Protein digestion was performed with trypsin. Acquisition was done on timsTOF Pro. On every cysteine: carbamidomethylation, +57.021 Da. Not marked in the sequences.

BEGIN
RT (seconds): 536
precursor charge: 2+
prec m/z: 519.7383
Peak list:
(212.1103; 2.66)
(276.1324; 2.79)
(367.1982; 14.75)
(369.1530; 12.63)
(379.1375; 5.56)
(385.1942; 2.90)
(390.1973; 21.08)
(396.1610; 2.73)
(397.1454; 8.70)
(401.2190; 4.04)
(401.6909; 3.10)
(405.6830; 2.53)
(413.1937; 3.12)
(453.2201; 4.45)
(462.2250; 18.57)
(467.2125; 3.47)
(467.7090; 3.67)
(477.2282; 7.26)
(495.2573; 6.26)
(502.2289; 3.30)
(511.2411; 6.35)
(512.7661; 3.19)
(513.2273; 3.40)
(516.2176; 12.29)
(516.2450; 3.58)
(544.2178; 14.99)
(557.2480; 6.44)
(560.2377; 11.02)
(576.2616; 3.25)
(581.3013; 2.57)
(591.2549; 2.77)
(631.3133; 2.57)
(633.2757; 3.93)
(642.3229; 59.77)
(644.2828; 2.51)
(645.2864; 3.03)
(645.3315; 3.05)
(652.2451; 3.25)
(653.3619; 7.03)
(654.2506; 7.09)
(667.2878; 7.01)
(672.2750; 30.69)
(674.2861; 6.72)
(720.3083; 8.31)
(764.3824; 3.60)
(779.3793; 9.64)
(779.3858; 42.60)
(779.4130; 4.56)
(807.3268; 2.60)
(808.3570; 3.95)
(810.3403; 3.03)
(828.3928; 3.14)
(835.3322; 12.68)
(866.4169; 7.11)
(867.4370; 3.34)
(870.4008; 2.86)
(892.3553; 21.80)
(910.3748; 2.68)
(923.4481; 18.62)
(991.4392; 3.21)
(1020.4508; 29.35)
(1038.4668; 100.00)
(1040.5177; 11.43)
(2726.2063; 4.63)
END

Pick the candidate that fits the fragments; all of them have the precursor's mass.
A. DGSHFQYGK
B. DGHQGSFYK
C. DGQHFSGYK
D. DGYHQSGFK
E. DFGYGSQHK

A: DGSHFQYGK. Matching the b and y ions to the spectrum gives 13 for A, 4 for B, 6 for C, 4 for D and 3 for E.

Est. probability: 99%
Fragment annotation: y3 = 367.1982, y4 = 495.2573, y5 = 642.3229, y6 = 779.3858, y6++ = 390.1973, y7 = 866.4169, y8 = 923.4481, y8++ = 462.2250, b4 = 397.1454, b5 = 544.2178, b6 = 672.2750, b7 = 835.3322, b8 = 892.3553, y8-H2O++ = 453.2201, b4-H2O = 379.1375, a4 = 369.1530, a5 = 516.2176, a6 = 644.2828, precursor = 1038.4668, internal FQ = 276.1324, internal HFQ = 413.1937, internal HFQY = 576.2616